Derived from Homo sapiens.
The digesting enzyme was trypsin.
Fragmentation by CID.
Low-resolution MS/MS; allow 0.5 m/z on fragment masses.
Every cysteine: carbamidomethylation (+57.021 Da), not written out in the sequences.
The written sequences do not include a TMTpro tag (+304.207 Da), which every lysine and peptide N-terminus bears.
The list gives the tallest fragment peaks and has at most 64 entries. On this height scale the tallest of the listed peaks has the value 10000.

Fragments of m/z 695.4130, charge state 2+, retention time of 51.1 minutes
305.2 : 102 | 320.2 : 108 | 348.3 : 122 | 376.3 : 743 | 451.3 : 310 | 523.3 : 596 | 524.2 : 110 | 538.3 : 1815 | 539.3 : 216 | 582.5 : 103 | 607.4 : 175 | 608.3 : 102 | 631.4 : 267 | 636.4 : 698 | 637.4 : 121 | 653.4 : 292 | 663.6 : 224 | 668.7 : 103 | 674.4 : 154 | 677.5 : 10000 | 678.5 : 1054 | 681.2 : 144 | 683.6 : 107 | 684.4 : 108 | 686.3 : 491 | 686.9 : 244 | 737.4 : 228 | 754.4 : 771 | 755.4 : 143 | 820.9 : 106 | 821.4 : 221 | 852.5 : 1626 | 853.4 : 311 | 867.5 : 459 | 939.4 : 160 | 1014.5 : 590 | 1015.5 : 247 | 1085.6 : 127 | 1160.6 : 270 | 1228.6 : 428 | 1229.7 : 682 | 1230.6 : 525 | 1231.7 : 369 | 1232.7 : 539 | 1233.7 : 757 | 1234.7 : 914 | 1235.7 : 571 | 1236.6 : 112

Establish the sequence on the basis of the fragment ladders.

Precursor: m/z 695.4130; charge: 2+; neutral mass: 1388.811 Da.

y ladder, starting at 19.018 for water plus a proton, read from the C-terminus:
y1 451.3: +432.3 = K(+304.21)
y2 538.3: +87.0 = S
y4 754.4: +216.1 = a gap that may be D + T, or E + S (this step gives no order)
y5 867.5: +113.1 = L/I
y6 1014.5: +147.0 = F
Remaining mass between the last y ion and MH+: 375.3 = A with the terminal +304.21

b series, reading in from the N-terminus, initial value a proton (1.007):
b1 376.3: +375.3 = A with the terminal +304.21
b2 523.3: +147.0 = F
b3 636.4: +113.1 = L/I
b5 852.5: +216.1 = a gap that may be D + T, or E + S (this step gives no order)
Mass difference, last b ion to MH+ minus H2O: 519.3 = a gap that may be K(+304.21) + S (this step gives no order)

Putting the steps together: AFL[216.1]SK. This is not a full sequence. L stands for leucine or isoleucine, which have the same mass.

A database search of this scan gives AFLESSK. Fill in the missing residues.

216.1: ES, 216.075 by calculation
Total: 1388.816 Da calculated, 1388.811 Da from the precursor.

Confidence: 0.98
Fragment ions: y2 at 538.3, b5 at 852.5, y4 at 754.4, b1 at 376.3, b3 at 636.4, b2 at 523.3, y6 at 1014.5, parent-18^2+ at 686.3, y5 at 867.5, b5 isotope at 853.4, y1 at 451.3, y6 isotope at 1015.5, y2 isotope at 539.3, y4 isotope at 755.4, a1 at 348.3, b3 isotope at 637.4, b2 isotope at 524.2